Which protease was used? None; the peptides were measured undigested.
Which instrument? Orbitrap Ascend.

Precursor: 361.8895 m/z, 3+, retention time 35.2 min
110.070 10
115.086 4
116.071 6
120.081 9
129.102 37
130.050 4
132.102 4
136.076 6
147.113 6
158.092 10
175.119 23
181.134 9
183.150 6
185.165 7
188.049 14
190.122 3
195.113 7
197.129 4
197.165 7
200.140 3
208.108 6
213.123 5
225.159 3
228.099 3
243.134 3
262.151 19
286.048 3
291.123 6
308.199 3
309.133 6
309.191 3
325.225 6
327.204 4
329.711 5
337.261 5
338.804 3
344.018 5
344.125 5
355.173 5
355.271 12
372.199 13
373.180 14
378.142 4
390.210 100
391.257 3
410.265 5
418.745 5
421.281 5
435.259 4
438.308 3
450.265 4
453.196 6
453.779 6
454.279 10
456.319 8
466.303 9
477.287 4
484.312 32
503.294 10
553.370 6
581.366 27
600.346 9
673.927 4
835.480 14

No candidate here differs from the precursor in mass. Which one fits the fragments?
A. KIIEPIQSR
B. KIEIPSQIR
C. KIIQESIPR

A

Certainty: high
Identified fragments: y1-NH3 = 158.092; y1 = 175.119; b2-NH3 = 225.159; internal-IE = 243.134; y2 = 262.151; b3-H2O = 337.261; b3 = 355.271; y3-H2O = 372.199; y3-NH3 = 373.180; y3 = 390.210; a4 = 456.319; b4-H2O = 466.303; b4 = 484.312; y4 = 503.294; a5 = 553.370; b5 = 581.366; y5 = 600.346